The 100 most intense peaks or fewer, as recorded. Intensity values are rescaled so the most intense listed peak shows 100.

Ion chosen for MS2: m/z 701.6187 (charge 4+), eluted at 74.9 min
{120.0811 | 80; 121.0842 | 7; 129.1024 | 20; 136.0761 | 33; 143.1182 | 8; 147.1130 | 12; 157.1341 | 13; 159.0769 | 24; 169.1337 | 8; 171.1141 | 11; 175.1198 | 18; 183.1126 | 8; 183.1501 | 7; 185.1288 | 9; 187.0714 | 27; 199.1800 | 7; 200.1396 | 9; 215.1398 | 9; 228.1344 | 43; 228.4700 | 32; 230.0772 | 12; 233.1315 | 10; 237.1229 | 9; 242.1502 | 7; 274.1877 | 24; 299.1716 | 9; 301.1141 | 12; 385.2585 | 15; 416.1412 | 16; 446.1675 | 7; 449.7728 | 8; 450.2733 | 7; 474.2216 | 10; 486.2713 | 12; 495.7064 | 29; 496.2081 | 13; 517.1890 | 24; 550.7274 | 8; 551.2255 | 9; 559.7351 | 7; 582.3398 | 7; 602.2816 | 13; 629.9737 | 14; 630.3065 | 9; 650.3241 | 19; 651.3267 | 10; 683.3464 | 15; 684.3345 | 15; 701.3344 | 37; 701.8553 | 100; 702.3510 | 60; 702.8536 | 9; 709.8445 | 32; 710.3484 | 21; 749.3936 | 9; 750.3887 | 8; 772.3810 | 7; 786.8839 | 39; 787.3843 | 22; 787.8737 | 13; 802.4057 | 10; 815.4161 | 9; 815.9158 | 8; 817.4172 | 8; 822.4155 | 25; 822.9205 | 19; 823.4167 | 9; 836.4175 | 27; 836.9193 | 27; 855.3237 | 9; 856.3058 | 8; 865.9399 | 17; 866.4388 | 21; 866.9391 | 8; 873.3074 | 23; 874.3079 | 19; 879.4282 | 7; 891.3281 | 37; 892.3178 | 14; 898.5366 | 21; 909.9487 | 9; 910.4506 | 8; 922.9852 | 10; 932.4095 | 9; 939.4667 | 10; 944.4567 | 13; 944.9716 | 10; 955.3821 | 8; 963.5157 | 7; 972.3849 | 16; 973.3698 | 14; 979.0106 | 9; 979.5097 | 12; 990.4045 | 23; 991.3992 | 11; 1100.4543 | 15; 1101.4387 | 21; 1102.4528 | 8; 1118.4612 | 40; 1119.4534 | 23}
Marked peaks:
- 147.1130: y1 +K
- 898.5366: y8
- 449.7728: y8^2+
- 709.8445: b11^2+
- 786.8839: b13^2+ +PG
- 836.4175: b14^2+ +V
- 909.9487: b15^2+ +F
- 772.3810: b20^3+
- 129.1024: y1-H2O
- 944.4567: b16-H2O^2+
- 120.0811: Imm-F
- 136.0761: Imm-Y
- 121.0842: Imm-F iso1
- 450.2733: y8^2+ iso1
- 710.3484: b11^2+ iso1
- 787.3843: b13^2+ iso1
- 836.9193: b14^2+ iso1
- 910.4506: b15^2+ iso1
Assignment: LRDGDRLWYENPGVFSPAQLTQIK
Match probability: 0.90
Runners-up: nothing close
PTMs: none; Molecular formula: C127H195N35O37; Matched intensity: 23%; Backbone bonds with an ion: 7 of 23; Species: Homo sapiens; Stretches of unproven order: L1-N11, P12-G13, P17-L20, T21-I23

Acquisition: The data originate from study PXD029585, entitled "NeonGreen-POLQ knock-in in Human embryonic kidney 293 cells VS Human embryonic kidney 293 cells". Taxonomy: Homo sapiens. Sample details: strain: HEK-293T; material: nuclear extract; extract: mNeonGreen-Trap immunoprecipitation. For digestion, trypsin was used. Mass spectrometer Orbitrap Exploris 480, fragmentation HCD.